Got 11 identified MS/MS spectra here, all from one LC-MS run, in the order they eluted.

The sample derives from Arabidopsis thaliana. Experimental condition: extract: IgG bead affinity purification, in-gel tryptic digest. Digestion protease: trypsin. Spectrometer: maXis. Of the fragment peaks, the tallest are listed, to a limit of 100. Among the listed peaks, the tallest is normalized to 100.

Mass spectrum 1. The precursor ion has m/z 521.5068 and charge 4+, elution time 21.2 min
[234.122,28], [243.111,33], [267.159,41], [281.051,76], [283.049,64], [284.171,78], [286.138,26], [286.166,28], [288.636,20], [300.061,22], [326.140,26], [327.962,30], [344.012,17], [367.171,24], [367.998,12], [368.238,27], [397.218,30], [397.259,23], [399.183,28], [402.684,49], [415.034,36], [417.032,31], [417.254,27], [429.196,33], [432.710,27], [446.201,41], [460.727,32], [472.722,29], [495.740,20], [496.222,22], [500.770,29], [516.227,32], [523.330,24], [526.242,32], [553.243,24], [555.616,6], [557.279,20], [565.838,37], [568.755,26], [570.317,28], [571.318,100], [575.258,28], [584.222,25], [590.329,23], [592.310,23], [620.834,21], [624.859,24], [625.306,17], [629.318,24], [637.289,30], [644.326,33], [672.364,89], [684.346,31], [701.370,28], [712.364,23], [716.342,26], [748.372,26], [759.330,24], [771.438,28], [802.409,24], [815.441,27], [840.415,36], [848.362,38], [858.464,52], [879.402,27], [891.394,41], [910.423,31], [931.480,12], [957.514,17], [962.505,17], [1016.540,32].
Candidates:
1. SSQTPSPSHSASASVTSSLHK, 90%
Monoisotopic mass: 2081.9978 Da; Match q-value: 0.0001; Measured neutral mass: 2081.998 Da
Interpreted peaks: 571.318 y5, 672.364 y6, 284.171 y2, 858.464 y8, 891.394 b9-H2O, 446.201 b9-H2O++, 840.415 y17++, 1016.540 y10, 286.166 y5++, 771.438 y7, 568.755 b12-H2O++, 748.372 y15++, 286.138 int. TPS, 397.259 y3

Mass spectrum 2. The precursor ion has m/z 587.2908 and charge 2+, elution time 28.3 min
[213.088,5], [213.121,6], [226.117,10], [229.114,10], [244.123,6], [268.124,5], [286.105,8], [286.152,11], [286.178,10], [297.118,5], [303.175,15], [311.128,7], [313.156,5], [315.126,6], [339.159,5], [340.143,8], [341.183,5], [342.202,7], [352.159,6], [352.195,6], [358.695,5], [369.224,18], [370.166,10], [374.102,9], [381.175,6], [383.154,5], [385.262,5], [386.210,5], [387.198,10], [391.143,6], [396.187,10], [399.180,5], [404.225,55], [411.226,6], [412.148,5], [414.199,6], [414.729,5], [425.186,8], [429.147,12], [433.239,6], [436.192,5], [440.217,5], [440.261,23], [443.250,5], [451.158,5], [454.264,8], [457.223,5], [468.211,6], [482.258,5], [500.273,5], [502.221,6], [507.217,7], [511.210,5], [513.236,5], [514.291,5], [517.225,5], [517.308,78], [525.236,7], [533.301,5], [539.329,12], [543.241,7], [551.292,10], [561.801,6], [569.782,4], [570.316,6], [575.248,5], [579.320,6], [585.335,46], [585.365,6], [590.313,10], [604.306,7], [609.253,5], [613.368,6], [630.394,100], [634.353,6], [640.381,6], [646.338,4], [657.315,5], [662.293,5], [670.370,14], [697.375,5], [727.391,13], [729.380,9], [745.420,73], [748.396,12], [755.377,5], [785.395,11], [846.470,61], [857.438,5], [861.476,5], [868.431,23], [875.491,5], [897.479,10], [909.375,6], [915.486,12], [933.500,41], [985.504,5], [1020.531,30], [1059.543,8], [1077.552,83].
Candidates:
1. LQM[+15.9949]DMVAPPR, 90%
Monoisotopic mass: 1172.5682 Da; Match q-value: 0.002; Measured neutral mass: 1172.567 Da
Interpreted peaks: 868.431 y8-CH4SO, 440.261 y4, 369.224 y3, 670.370 y6, 539.329 y5, 785.395 y7, 352.195 y3-NH3, 440.217 b4-CH4SO

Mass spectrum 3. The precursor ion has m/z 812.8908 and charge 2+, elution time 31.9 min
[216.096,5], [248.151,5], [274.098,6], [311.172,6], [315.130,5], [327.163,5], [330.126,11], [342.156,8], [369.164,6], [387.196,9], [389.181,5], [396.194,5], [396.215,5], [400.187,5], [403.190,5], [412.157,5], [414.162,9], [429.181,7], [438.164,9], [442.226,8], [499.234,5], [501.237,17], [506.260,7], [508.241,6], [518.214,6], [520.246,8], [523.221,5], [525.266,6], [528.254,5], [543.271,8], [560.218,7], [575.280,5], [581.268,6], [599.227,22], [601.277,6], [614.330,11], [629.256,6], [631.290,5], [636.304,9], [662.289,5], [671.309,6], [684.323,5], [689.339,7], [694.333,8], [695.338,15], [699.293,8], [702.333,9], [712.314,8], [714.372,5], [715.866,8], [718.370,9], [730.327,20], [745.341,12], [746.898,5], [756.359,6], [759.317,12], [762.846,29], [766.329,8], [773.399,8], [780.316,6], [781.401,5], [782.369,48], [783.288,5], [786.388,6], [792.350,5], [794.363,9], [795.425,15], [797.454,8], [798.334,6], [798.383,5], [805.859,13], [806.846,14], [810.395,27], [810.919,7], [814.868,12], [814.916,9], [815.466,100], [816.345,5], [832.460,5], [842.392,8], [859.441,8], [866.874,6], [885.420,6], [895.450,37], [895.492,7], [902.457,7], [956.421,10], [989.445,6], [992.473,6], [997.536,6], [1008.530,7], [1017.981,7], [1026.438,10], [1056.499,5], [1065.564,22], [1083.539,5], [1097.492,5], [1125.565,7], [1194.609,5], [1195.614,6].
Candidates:
1. ETAEEGLISSSQM[+15.9949]VK, 90%
Monoisotopic mass: 1623.7662 Da; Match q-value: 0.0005; Measured neutral mass: 1623.767 Da
Interpreted peaks: 782.369 y7, 895.450 y8, 599.227 b6-H2O, 1065.564 y10, 730.327 b7, 695.338 y6, 330.126 int. AEE, 702.333 a7, 718.370 y7-CH4SO, 712.314 b7-H2O, 689.339 y13-NH3++, 1008.530 y9, 560.218 b5, 1195.614 y11 13C, 1194.609 y11

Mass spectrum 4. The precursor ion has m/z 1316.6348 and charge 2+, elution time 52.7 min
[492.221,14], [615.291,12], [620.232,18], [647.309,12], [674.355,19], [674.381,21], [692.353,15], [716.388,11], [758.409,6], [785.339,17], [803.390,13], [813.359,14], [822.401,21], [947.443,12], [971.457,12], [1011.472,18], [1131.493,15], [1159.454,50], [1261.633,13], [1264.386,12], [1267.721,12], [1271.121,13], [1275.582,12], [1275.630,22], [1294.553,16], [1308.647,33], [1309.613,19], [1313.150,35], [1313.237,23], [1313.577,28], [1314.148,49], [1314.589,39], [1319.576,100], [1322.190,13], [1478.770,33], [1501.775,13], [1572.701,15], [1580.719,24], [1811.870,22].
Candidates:
1. LSYTVQEPEDLLLC[+57.0215]GGLEYYNR, 90%
Monoisotopic mass: 2631.2527 Da; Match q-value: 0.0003; Measured neutral mass: 2631.255 Da
Interpreted peaks: 1811.870 y15, 1275.630 b11, 674.355 b6-H2O, 1131.493 y9, 692.353 b6, 1501.775 b13, 803.390 b7-H2O, 971.457 y8, 615.291 y4

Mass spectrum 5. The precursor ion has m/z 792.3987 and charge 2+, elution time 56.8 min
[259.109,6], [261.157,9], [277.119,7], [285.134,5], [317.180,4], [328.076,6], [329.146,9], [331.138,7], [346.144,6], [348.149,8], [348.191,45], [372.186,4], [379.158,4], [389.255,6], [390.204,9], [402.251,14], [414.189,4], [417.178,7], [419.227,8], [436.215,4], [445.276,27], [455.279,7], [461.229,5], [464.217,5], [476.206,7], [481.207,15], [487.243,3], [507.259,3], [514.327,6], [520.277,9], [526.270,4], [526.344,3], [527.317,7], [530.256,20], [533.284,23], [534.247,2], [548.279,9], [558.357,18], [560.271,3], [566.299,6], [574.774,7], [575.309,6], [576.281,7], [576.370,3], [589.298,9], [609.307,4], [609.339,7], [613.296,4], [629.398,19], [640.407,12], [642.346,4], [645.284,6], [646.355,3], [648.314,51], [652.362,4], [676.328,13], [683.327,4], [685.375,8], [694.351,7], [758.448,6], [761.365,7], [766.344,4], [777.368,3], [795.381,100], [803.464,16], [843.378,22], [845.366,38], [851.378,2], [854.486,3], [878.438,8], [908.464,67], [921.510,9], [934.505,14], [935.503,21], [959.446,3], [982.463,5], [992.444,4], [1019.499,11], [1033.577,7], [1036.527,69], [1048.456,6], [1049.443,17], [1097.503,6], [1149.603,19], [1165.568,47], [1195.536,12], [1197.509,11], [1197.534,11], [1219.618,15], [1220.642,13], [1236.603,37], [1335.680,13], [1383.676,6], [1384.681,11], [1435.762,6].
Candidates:
1. SIFAEQLFDMLNR, 99%
Monoisotopic mass: 1582.7814 Da; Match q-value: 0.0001; Measured neutral mass: 1582.783 Da
Interpreted peaks: 795.381 y6, 1036.527 y8, 908.464 y7, 648.314 y5, 1165.568 y9, 348.191 b3, 1236.603 y10, 533.284 y4, 530.256 b5-H2O, 402.251 y3, 676.328 b6, 1019.499 y8-NH3, 548.279 b5, 329.146 int. AEQ, 520.277 a5, 419.227 b4, 574.774 y9-NH3++, 1383.676 y11, 683.327 y11-H2O++, 777.368 y6-H2O

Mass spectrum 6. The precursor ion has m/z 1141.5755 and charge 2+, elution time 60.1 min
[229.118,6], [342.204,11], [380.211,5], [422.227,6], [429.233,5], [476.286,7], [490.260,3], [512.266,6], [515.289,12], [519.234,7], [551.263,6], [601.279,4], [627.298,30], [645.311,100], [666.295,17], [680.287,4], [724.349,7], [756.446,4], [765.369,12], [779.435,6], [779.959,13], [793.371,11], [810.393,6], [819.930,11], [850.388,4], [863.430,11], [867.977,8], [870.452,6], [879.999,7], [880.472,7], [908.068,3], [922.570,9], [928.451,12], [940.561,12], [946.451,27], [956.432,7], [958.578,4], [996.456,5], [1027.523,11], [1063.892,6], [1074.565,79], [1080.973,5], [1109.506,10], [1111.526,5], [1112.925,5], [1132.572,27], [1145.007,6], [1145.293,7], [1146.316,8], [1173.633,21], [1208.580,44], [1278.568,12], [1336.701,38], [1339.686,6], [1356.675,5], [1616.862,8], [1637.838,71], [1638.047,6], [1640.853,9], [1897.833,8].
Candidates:
1. DLLSDTPGFYVPLVVDETSSK, 99%
Monoisotopic mass: 2281.1366 Da; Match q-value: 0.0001; Measured neutral mass: 2281.136 Da
Interpreted peaks: 645.311 b6, 1074.565 y10, 1637.838 y15, 1208.580 b11, 1336.701 y12, 627.298 b6-H2O, 946.451 b9, 1132.572 p-H2O++, 1173.633 y11, 666.295 y6, 928.451 b9-H2O, 765.369 y7, 1027.523 y19++, 342.204 b3, 1109.506 b10, 1616.862 b15, 724.349 b7-H2O, 229.118 b2, 422.227 y4, 551.263 y5, 429.233 b4

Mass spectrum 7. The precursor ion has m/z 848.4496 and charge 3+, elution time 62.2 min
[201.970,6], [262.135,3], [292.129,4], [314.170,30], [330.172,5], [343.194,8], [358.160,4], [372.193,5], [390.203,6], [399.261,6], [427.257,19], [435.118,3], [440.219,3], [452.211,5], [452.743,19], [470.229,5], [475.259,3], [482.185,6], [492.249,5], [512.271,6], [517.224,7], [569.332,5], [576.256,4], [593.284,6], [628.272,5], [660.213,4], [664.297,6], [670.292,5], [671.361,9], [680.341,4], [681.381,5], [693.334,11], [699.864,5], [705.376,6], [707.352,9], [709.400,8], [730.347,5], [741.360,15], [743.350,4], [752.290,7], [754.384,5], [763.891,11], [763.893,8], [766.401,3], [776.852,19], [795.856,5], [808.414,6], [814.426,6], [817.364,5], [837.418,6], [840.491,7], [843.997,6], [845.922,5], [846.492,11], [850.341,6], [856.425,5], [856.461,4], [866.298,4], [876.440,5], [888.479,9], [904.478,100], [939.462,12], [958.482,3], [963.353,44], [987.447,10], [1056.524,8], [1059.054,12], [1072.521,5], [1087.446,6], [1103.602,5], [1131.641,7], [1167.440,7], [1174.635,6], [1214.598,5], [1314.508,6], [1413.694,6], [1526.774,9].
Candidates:
1. VVDIPNSMTVLDELLPISIEM[+15.9949]AK, 90%
Monoisotopic mass: 2542.3274 Da; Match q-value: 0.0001; Measured neutral mass: 2542.327 Da
Interpreted peaks: 904.478 y8, 314.170 b3, 452.743 y8++, 427.257 b4, 939.462 b9-H2O, 1059.054 y19++, 1526.774 b14, 1056.524 b10, 1413.694 b13, 399.261 a4, 856.425 b8, 358.160 int. LDE

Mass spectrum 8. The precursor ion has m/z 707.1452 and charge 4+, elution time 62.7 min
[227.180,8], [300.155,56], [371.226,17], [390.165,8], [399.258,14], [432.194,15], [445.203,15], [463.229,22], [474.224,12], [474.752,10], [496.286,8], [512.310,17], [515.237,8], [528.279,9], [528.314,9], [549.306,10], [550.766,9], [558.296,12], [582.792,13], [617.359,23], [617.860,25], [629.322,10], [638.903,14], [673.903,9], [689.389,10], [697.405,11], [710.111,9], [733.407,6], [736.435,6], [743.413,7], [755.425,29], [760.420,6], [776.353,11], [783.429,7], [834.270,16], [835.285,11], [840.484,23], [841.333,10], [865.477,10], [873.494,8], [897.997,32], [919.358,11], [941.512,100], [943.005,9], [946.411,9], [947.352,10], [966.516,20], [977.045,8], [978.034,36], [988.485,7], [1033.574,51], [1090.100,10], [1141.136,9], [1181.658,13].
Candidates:
1. ALDVFTLLASDGIYITLRGFLNKER, 90%
Monoisotopic mass: 2824.5487 Da; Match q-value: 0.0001; Measured neutral mass: 2824.552 Da
Interpreted peaks: 941.512 y16++, 300.155 b3, 1033.574 y18++, 897.997 y15++, 755.425 y12++, 617.860 y10++ 13C, 617.359 y10++, 840.484 y14++, 399.258 int. TLLA, 1090.100 y19++, 689.389 y18+++, 629.322 b6-H2O, 673.903 y11++, 528.279 b5-H2O, 977.045 y17++, 873.494 b8, 760.420 b7

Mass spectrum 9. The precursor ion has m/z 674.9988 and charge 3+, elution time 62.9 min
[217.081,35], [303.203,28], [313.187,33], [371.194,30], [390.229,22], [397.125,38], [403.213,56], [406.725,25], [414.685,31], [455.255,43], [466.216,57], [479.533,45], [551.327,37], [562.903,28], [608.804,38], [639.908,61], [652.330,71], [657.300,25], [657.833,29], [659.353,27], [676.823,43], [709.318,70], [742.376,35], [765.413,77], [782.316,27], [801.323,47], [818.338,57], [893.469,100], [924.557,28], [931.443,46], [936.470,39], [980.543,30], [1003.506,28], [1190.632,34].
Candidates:
1. DENC[+57.0215]LSVIAQQLFDSVGK, 90%
Monoisotopic mass: 2021.9728 Da; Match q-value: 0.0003; Measured neutral mass: 2021.975 Da
Interpreted peaks: 893.469 y8, 765.413 y7, 652.330 y6, 818.338 b7, 801.323 b7-NH3, 217.081 a2, 313.187 int. IAQ, 1003.506 y9-H2O, 303.203 y3, 390.229 y4

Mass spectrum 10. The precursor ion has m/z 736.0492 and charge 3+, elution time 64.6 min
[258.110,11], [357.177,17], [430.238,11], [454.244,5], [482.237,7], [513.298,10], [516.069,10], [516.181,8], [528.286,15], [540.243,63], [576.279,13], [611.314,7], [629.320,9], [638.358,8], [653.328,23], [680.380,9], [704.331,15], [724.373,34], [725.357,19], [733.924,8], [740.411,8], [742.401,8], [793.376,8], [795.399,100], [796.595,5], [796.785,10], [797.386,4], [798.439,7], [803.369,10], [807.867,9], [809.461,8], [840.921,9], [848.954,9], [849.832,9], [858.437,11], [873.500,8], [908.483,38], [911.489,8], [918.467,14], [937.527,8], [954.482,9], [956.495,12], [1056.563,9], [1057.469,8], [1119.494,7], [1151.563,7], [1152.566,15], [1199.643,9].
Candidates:
1. ASAAQSLIDVVNEIAAISDYR, 90%
Monoisotopic mass: 2205.1277 Da; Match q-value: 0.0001; Measured neutral mass: 2205.126 Da
Interpreted peaks: 795.399 y7, 540.243 y4, 908.483 y8, 724.373 y6, 653.328 y5, 357.177 int. NEI, 576.279 y10++, 956.495 b10, 629.320 b7, 742.401 b8, 611.314 b7-H2O, 1151.563 y10

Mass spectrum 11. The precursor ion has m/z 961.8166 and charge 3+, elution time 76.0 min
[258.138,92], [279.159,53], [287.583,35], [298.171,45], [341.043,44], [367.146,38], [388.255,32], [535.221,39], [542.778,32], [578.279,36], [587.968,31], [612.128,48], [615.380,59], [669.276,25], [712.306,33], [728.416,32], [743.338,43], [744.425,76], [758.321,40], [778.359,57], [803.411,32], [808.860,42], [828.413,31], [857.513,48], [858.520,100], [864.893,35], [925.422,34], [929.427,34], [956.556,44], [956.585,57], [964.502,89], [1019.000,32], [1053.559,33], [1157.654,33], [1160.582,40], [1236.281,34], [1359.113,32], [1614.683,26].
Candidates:
1. GVLDYTEFNDVDM[+15.9949]VIEAVIENIQLK, 90%
Monoisotopic mass: 2882.4259 Da; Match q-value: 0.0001; Measured neutral mass: 2882.428 Da
Interpreted peaks: 744.425 y6, 615.380 y5, 956.585 y8, 778.359 b7, 857.513 y7, 925.422 b8, 1053.559 y18++, 388.255 y3, 1614.683 b14